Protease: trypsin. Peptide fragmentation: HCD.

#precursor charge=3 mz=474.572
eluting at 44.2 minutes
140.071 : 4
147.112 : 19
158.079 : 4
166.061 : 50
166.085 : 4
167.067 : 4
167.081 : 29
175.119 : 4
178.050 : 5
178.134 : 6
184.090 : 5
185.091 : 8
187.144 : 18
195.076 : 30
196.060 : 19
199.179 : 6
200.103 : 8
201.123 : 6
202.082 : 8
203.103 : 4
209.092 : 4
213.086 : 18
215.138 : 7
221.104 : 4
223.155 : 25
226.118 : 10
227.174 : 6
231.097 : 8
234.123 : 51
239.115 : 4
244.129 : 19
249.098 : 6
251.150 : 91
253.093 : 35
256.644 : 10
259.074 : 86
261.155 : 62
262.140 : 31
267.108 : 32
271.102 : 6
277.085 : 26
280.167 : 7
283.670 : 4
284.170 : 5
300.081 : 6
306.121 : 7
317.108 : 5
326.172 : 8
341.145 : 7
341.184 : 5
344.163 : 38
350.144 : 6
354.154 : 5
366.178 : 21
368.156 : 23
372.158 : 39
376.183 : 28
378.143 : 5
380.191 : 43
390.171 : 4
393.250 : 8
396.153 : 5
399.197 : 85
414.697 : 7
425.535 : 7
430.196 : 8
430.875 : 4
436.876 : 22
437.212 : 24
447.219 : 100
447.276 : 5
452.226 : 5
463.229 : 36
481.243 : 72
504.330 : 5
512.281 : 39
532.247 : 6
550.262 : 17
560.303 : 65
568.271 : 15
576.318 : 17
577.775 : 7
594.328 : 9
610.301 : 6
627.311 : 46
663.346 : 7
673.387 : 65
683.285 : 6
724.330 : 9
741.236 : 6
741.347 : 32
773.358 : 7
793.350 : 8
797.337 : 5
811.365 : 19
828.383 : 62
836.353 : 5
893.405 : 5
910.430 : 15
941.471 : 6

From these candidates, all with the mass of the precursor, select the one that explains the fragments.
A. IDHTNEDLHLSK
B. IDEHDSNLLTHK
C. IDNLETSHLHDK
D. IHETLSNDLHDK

The answer is D.

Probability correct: 0.99
Interpreted peaks: y(1) 147.112, y(3)(2+) 200.103, a(2) 223.155, y(2)-18 244.129, b(2) 251.150, y(4)(2+) 256.644, y(2) 262.140, int(SND) 317.108, b(6)(2+) 341.184, int(HET-18) 350.144, int(DLH) 366.178, int(HET) 368.156, b(3) 380.191, y(3) 399.197, y(7)(2+) 414.697, int(LSND) 430.196, y(11)(3+) 436.876, y(11)(3+) iso1 437.212, b(4)-18 463.229, b(4) 481.243, y(4) 512.281, b(5)-18 576.318, y(10)-17(2+) 577.775, b(5) 594.328, y(5) 627.311, b(6)-18 663.346, y(6)-17 724.330, y(6) 741.347, y(7)-17 811.365, y(7) 828.383, b(8)-17 893.405, b(8) 910.430, y(8) 941.471
Another precursor seems to contribute: EM[Oxidation]IIADNK, 2+, precursor 475.24. Ions: y(2) 261.155, b(2) 277.085, y(3) 376.183, b(3) 390.171, y(4) 447.219, y(5) 560.303, y(6) 673.387